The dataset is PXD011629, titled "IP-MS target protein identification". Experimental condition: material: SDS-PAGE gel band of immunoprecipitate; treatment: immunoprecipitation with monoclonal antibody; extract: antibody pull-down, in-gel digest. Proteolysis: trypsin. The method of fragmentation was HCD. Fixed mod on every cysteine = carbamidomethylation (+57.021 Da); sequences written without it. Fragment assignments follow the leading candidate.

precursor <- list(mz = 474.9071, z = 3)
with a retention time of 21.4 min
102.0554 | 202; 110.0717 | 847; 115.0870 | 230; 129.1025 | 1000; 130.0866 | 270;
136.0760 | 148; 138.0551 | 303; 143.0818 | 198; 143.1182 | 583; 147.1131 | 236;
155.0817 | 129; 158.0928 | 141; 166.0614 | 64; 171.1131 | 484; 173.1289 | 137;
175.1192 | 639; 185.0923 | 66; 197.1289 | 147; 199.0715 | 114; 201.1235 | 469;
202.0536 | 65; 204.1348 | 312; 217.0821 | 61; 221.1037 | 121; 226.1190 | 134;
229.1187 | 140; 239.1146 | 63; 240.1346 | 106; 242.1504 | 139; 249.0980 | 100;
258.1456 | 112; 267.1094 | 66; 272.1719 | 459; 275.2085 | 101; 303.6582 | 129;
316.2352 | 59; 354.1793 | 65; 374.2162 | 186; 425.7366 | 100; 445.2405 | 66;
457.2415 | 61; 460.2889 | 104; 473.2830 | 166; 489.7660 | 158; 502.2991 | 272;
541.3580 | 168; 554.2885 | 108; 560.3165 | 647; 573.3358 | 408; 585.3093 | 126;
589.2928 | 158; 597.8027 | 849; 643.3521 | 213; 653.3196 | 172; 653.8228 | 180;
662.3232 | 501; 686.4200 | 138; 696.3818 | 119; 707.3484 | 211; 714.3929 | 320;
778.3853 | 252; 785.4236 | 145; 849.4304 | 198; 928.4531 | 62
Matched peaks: imm. E at 102.0554, imm. H at 110.0717, y(1)-NH3 at 158.0928, y(1) at 175.1192, a(2) at 201.1235, b(2) at 229.1187, y(2) at 272.1719, y(7)²⁺ at 425.7366, y(8)²⁺ at 489.7660, y(4) at 541.3580, y(9)²⁺ at 554.2885, y(10)-NH3²⁺ at 589.2928, y(10)²⁺ at 597.8027, y(11)-H2O²⁺ at 653.3196, y(11)-H2O²⁺ isotope at 653.8228, y(11)²⁺ at 662.3232, y(6)-NH3 at 696.3818
Putative peptide: VESEQHGDRLPR
Reliability: high
Mass error: -1.2 ppm
Species: Homo sapiens
Observed mass: 1421.699 Da